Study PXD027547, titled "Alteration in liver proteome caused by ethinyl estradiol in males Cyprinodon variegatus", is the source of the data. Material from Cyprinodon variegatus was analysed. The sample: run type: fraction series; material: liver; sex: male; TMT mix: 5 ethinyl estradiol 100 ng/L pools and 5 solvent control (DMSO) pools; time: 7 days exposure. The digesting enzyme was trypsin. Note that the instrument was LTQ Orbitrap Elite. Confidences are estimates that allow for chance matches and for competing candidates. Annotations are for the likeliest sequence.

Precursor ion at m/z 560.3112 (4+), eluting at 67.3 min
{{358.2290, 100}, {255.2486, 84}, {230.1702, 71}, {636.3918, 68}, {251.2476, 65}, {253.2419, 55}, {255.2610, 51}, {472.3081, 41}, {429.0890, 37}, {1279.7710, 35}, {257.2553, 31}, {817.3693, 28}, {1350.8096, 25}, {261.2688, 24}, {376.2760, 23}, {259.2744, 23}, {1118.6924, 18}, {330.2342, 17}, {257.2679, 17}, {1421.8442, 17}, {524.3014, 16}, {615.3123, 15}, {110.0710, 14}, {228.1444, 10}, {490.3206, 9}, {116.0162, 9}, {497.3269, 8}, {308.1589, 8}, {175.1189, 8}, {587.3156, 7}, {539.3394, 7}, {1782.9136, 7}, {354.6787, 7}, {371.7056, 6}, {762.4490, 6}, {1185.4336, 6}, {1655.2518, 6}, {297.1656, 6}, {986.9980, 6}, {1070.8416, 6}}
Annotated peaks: 376.2760 (y1+), 539.3394 (y2+), 636.3918 (y3+), 497.3269 (y4++), 1279.7710 (y7+), 1350.8096 (y8+), 1421.8442 (y9+), 358.2290 (b2+), 615.3123 (b4+), 817.3693 (b6+), 330.2342 (a2+), 587.3156 (a4+), 230.1702 (tag ion)
Best candidate: (tmt)-GAPC(cam)SDAAGTQK(tmt)PYK(tmt)
Reliability: secure
Elemental formula: C89[13C]12H163N22[15N]3O29S
Monoisotopic mass: 2237.2083 Da
Error: +3.3 ppm
Backbone bonds with an ion: 9 of 14
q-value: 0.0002
Taxon: Cyprinodon variegatus
Order taken from the database: G1-A2, P3-C4, S5-D6, G9-Q11